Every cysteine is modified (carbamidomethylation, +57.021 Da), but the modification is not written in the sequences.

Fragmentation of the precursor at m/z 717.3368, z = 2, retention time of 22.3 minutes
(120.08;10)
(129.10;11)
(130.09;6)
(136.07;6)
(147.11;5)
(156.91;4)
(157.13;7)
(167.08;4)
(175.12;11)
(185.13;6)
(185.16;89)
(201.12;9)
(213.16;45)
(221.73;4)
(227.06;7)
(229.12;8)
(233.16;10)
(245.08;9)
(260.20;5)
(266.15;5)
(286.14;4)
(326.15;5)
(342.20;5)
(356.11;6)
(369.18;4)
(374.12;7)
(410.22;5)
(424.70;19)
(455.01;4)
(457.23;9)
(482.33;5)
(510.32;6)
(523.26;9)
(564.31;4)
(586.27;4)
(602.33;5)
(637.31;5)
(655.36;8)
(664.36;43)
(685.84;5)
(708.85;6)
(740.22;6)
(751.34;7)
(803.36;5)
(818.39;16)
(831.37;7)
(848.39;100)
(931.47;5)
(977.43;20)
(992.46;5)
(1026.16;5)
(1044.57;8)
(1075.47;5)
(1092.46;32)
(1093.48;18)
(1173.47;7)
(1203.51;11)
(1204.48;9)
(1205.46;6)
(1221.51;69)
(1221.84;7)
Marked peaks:
175.12: y1
523.26: y4
637.31: y5
751.34: y6
848.39: y7
424.70: y7++
977.43: y8
1092.46: y9
1221.51: y10
213.16: b2
342.20: b3
457.23: b4
586.27: b5
831.37: y7-NH3
1203.51: y10-H2O
1204.48: y10-NH3
185.16: a2
201.12: int(VE-CO)
227.06: int(ED-H2O)
229.12: int(VE)
245.08: int(ED)
356.11: int(EDE-H2O)
374.12: int(EDE)
120.08: immonium F
Candidates, best first: {"LVEDEPNNNSFR": 0.99}
Modified residues: none | Matched intensity: 65% | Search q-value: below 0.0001 | Species: Caenorhabditis elegans | Order not fixed by the main ion series: L1-V2, N9-F11

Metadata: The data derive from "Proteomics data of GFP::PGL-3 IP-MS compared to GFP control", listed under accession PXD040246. The sample was taken from Caenorhabditis elegans. Sample details: material: embryos; treatment: heat stress (26 °C); extract: GFP-Trap immunoprecipitation. enzyme=trypsin. How were the spectra acquired? On Orbitrap Exploris 480, using HCD.